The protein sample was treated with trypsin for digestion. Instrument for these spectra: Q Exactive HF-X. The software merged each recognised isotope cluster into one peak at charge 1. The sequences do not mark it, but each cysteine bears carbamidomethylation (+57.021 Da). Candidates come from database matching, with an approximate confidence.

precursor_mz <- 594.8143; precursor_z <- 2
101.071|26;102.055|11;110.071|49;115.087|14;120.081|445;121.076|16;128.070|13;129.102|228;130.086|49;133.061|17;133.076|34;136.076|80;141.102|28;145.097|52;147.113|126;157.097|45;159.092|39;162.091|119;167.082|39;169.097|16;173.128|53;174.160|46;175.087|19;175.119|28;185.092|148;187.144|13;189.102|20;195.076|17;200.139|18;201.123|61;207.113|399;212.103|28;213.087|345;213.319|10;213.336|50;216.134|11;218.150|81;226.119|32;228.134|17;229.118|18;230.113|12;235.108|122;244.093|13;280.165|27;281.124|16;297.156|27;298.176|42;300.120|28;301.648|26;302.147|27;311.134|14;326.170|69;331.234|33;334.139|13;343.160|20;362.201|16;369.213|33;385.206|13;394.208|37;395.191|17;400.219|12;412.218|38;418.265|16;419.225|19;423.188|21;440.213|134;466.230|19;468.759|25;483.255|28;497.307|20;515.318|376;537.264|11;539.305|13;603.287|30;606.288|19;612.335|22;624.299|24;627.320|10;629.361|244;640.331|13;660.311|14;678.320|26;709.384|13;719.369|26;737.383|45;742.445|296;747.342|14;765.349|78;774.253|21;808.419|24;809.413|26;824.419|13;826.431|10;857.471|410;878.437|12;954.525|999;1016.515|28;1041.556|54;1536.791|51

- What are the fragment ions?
  y9 at 954.525 | Imm-F at 120.081 | y8 at 857.471 | a2 at 207.113 | y5 at 515.318 | internal-PD at 213.087 | y7 at 742.445 | y6 at 629.361 | y1-H2O at 129.102 | internal-SP at 185.092 | internal-PDIN at 440.213 | y1 at 147.113 | b2 at 235.108 | y2 at 218.150 | internal-PDI at 326.170 | y2-NH3 at 201.123 | y10 at 1041.556 | y1-NH3 at 130.086 | internal-SP-CO at 157.097 | internal-PSL at 298.176 | internal-SP-H2O at 167.082 | internal-INPS at 412.218 | y3 at 331.234 | internal-PSLA at 369.213 | internal-SPD at 300.120 | internal-NP at 212.103 | internal-PSL-H2O at 280.165 | y9-H2O²⁺ at 468.759 | internal-PDINPS at 624.299 | y6-NH3 at 612.335 | y5-H2O at 497.307 | internal-DIN at 343.160 | y2-H2O at 200.139 | internal-DI at 229.118 | internal-IN at 228.134 | y4 at 418.265 | internal-PDINP at 537.264

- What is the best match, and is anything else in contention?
  FSPDINPSLAK
Confidence: 99%
Other possibilities: nothing close

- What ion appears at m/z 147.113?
  m/z 147.113 = y1; the last residue (K), charge 1+.

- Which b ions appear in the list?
  b2.

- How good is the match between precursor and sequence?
  Taking 594.8166 as the calculated m/z, the error equals -3.9 ppm.